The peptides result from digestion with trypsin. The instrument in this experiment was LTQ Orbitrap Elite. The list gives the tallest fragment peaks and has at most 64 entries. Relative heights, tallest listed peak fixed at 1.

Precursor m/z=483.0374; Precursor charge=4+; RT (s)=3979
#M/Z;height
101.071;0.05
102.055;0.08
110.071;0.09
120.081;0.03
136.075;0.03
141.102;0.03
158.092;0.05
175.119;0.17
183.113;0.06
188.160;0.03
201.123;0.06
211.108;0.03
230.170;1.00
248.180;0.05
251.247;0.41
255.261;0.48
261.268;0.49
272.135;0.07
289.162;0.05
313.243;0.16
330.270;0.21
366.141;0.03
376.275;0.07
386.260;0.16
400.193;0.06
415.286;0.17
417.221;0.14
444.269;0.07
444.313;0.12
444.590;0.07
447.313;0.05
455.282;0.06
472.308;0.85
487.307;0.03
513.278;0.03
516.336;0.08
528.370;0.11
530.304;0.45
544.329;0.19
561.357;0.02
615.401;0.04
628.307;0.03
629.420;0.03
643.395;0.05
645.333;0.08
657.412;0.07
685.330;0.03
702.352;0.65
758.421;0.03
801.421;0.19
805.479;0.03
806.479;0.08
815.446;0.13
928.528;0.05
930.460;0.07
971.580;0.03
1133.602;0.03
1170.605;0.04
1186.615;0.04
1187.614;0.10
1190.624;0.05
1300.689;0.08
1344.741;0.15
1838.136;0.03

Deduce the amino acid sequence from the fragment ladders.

Given a precursor m/z of 483.0374 and a charge of 4+, the neutral mass equals 1928.120 Da.

y ladder from the C-terminus, baseline water + proton = 19.018:
y1 175.119: +156.101 = R
y2 289.162: +114.043 = N
y3 417.221: +128.059 = Q
y4 530.304: +113.083 = L/I
y5 645.333: +115.029 = D
y6 702.352: +57.019 = G
y7 801.421: +99.069 = V
y8 930.460: +129.039 = E
y10 1344.741: +414.281 = maybe G + K(+229.16); order not shown
Final y -> MH+: 584.39 = unidentified residues

From these steps alone: <584.39><414.281>EVGDLQNR. Read L as L or I.

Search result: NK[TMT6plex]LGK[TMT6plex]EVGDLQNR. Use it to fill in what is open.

584.39 Da is NK[TMT6plex]L, whose residues add up to 584.385.
414.281 Da is GK[TMT6plex], whose residues add up to 414.279.
Peptide mass: 1928.121 Da (calculated).

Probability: 99%
Fragment matches: tag ion (230.170) | b2+ (472.308) | y6+ (702.352) | y4+ (530.304) | y7+ (801.421) | int GK[TMT6plex]E (544.329) | y1+ (175.119) | y10+ (1344.741) | y3+ (417.221) | a2+ (444.313) | int K[TMT6plex]LG (528.370) | y5+ (645.333) | immonium E (102.055) | y8+ (930.460) | int LGK[TMT6plex]E (657.412) | y2-NH3+ (272.135) | b2-NH3+ (455.282) | y3-NH3+ (400.193) | int GK[TMT6plex]EV (643.395) | immonium Q (101.071) | y2+ (289.162) | y1-NH3+ (158.092) | y6-NH3+ (685.330) | y4-NH3+ (513.278) | y5-NH3+ (628.307)